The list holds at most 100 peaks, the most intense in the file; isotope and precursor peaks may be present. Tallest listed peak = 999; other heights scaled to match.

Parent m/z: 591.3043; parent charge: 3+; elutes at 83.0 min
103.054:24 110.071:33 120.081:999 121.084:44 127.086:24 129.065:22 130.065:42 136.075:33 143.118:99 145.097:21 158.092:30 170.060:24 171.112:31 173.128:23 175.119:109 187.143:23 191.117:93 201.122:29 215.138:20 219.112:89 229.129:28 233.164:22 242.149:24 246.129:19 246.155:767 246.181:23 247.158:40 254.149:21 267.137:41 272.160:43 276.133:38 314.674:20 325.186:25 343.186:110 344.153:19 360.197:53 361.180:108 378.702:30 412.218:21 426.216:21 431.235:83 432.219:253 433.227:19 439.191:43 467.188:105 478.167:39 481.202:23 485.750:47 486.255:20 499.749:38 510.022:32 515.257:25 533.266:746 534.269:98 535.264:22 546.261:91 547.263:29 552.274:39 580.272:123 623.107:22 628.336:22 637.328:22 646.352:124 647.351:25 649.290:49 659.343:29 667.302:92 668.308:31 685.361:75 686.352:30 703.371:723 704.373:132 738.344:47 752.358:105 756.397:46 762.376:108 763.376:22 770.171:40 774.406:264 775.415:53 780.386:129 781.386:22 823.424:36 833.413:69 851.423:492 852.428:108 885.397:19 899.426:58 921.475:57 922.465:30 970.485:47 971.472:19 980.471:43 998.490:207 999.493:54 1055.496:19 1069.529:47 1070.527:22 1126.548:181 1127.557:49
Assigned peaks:
120.081 → imm(F)
246.155 → y2+
533.266 → y5+
703.371 → y7+
851.423 → b8+
774.406 → y8+
432.219 → y4+
998.490 → b9+
1126.548 → b11+
704.373 → y7+ M+1
780.386 → b7+
646.352 → y6+
580.272 → b5+
343.186 → y7-H2O++
175.119 → y1+
361.180 → y3+
852.428 → b8+ M+1
762.376 → b7-H2O+
467.188 → b4+
143.118 → int. GL-CO
534.269 → y5+ M+1
191.117 → int. AF-CO
667.302 → b6+
219.112 → int. AF
685.361 → y7-H2O+
833.413 → b8-H2O+
921.475 → y9+
999.493 → b9+ M+1
775.415 → y8+ M+1
1127.557 → b11+ M+1
649.290 → b6-H2O+
1069.529 → b10+
756.397 → y8-H2O+
121.084 → imm(F) M+1
439.191 → a4+
272.160 → int. SLA
267.137 → y5++
247.158 → y2+ M+1
552.274 → a5+
499.749 → b9++
276.133 → int. FAG
823.424 → a8+
110.071 → imm(H)
668.308 → b6+ M+1
171.112 → int. GL
158.092 → y1-NH3+
378.702 → y8-H2O++
201.122 → int. IS
229.129 → y2-NH3+
515.257 → y5-H2O+
647.351 → y6+ M+1
242.149 → int. AGL
173.128 → int. IS-CO
481.202 → int. DDHI
187.143 → int. LT-CO
1070.527 → b10+ M+1
781.386 → b7+ M+1
763.376 → b7-H2O+ M+1
129.065 → int. AG
628.336 → y6-H2O+
535.264 → b10++
426.216 → b8++
254.149 → int. SLA-H2O
215.138 → int. LT
314.674 → y6-H2O++
344.153 → y3-NH3+
Candidate peptides:
  VDDHISLAFAGLTADAR [confident, 99%]
PTMs: none; Molecular formula: C77H122N22O26; Matched intensity: 86%; Cleavages seen: 13 of 16; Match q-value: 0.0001; Observed mass: 1770.891 Da; Order not fixed by the main ion series: V1-H4

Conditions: This one is from Marchantia polymorpha. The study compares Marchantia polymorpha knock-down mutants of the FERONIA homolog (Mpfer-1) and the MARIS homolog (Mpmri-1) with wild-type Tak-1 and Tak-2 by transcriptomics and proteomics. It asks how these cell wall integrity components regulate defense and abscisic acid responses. Experimental condition: run type: fraction series; material: thallus with rhizoids; pooled conditions: Tak-1, Tak-2, Mpfer-1, Mpmri-1; extract: strong cation exchange fractionation; fraction: SCX fraction 7. Proteolysis was carried out with trypsin. Spectra were acquired by HCD fragmentation; the instrument was Q Exactive Plus.